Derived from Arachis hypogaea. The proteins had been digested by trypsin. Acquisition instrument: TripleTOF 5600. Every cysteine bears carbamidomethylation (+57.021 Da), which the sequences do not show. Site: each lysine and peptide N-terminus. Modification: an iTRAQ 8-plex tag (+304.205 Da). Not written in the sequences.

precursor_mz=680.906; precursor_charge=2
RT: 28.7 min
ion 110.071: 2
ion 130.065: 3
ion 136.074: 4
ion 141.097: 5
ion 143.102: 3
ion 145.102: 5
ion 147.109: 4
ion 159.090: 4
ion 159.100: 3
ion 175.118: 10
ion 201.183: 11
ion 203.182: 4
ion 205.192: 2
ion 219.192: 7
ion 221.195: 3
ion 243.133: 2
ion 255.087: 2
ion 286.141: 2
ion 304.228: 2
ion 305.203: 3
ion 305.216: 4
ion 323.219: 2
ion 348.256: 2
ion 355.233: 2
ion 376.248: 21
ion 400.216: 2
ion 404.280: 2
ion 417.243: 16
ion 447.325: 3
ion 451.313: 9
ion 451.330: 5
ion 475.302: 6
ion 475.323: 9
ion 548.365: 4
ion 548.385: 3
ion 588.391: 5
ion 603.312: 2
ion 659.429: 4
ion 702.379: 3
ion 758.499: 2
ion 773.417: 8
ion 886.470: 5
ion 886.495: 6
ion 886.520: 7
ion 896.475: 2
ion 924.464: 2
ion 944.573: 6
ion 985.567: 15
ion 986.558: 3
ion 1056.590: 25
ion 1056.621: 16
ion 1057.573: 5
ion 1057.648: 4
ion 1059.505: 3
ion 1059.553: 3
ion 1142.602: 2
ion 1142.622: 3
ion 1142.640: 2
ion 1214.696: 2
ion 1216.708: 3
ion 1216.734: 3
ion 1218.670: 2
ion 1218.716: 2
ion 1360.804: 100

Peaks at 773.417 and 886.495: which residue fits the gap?
Peak-to-peak difference 113.078; matches leucine or isoleucine (L/I), residue mass 113.084.

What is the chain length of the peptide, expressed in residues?
Its length is 10 residues.

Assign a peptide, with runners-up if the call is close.
AVLAVADLER [secure]

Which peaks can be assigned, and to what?
175.118 y1+ | 286.141 VAD internal | 348.256 a1+ | 355.233 LAVA internal | 376.248 b1+ | 400.216 y3-NH3+ | 417.243 y3+ | 447.325 a2+ | 475.323 b2+ | 588.391 b3+ | 603.312 y5+ | 659.429 b4+ | 702.379 y6+ | 758.499 b5+ | 773.417 y7+ | 886.495 y8+ | 944.573 b7+ | 985.567 y9+ | 1057.648 b8+ | 1360.804 p+

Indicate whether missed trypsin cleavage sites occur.
Count: 0.

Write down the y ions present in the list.
y1, y3, y5, y6, y7, y8 and y9.